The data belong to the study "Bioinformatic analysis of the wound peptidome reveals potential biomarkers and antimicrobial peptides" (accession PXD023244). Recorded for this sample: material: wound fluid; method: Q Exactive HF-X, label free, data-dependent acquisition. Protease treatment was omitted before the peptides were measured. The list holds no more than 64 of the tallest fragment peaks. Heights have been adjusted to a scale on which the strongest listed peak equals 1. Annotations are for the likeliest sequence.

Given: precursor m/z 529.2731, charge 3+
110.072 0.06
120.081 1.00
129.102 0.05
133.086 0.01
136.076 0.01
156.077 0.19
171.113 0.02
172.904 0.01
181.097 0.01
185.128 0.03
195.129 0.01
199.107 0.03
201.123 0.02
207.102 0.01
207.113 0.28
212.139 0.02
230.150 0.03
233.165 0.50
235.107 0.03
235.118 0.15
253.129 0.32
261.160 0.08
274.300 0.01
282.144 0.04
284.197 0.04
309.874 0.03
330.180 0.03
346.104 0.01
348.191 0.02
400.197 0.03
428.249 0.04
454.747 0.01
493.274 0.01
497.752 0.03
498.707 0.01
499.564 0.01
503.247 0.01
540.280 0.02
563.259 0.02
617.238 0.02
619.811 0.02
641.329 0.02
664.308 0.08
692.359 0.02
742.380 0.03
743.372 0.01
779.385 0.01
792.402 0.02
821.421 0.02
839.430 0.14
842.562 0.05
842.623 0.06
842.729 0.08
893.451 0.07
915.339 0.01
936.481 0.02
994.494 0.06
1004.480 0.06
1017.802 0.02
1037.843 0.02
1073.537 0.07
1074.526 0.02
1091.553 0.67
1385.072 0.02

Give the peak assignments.
y_1 +H (156.077); y_2 +P (253.129); y_3 +F (400.197); y_4 +Y (563.259); y_5 +T (664.308); y_6 +K (792.402); y_7 +T (893.451); y_8 +T (994.494); y_8++ (497.752); y_9 +P (1091.553); y_10++ +F (619.811); b_2 +FL (261.160); b_3 +S (348.191); y_2-H2O (235.118); y_9-H2O (1073.537); y_9-NH3 (1074.526); b_3-H2O (330.180); a_2 (233.165); int. PT-CO (171.113); int. PT-H2O (181.097); int. PT (199.107); int. LS (201.123); int. SF-CO (207.113); int. TK-H2O (212.139); int. TK (230.150); int. SF (235.107); int. PTTK (428.249); int. KTYF (540.280); int. PTTKTY (692.359); imm. H (110.072); imm. F (120.081); imm. Y (136.076)

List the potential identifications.
FLSFPTTKTYFPH
Confidence: 0.99
Close rivals: none found

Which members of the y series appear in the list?
y1, y2, y3, y4, y5, y6, y7, y8, y9 and y10.